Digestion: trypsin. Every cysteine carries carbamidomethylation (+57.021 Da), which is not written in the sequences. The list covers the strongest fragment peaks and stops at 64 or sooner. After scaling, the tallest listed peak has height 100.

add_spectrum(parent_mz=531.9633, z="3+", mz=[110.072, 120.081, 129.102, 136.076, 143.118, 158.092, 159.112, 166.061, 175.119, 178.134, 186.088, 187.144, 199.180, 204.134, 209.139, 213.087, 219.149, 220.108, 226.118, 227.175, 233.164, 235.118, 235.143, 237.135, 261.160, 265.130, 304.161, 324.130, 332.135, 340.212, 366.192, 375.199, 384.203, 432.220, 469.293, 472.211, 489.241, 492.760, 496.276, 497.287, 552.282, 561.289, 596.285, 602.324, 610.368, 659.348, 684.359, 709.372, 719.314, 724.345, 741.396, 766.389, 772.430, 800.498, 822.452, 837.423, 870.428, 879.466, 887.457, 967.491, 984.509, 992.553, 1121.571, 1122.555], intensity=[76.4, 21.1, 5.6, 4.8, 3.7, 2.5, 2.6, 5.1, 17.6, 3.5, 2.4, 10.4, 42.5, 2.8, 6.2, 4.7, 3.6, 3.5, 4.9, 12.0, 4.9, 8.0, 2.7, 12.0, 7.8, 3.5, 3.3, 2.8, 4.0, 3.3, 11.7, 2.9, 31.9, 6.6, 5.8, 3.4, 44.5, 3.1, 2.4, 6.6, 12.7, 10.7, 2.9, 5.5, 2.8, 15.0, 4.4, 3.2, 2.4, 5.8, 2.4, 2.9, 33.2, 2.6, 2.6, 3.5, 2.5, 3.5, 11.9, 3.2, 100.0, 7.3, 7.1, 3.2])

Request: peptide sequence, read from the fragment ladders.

In neutral form, the 3+ precursor at m/z 531.9633 has a mass of 1592.868 Da.

The y ladder begins at 19.018 (water plus a proton) and is read from the C-terminus:
y1 175.119: +156.101 = R
y2 304.161: +129.042 = E
y3 375.199: +71.038 = A
y4 432.220: +57.021 = G
y5 489.241: +57.021 = G
y6 602.324: +113.083 = L/I
y7 659.348: +57.024 = G
y8 772.430: +113.082 = L/I
y9 887.457: +115.027 = D
y10 984.509: +97.052 = P
y11 1121.571: +137.062 = H
Last y ion to MH+: 472.30 = an open gap

b ions: N-terminus first, starting mass one proton (1.007):
b2 227.175: +226.168 = maybe L/I + L/I
b? 610.368: +383.193 = an open gap
b? 822.452: +212.084 = maybe D + P; order not shown
b? 992.553: +170.101 = maybe A + V, or G + L/I; order not shown

Joining the ladders at b 227.175 and y 1121.571: 246.14 = maybe F + V; order not shown

Sequence with mass gaps: [226.168 Da][246.14 Da]HPDLGLGGAER. Any L could be I.

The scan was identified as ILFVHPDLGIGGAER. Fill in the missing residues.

- IL: calculated 226.168, observed 226.168
- FV: calculated 246.137, observed 246.14
Calculated mass 1592.867 Da; observed 1592.868 Da.

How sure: very high, 99%
Annotated peaks: immonium H (110.072); immonium F (120.081); y1-NH3+ (158.092); y1+ (175.119); GGA internal (186.088); a2+ (199.180); VH-CO internal (209.139); PD internal (213.087); b2+ (227.175); LF-CO internal (233.164); HP internal (235.118); VH internal (237.135); LF internal (261.160); y2+ (304.161); y3+ (375.199); FVH internal (384.203); y4+ (432.220); y5-NH3+ (472.211); y5+ (489.241); y10++ (492.760); PDLGI internal (496.276); LFVH internal (497.287); y11-H2O++ (552.282); y11++ (561.289); y6+ (602.324); b5+ (610.368); y7+ (659.348); y13++ (684.359); y8+ (772.430); b7+ (822.452); y9-NH3+ (870.428); y9+ (887.457); y10-NH3+ (967.491); y10+ (984.509); b9+ (992.553); y11+ (1121.571)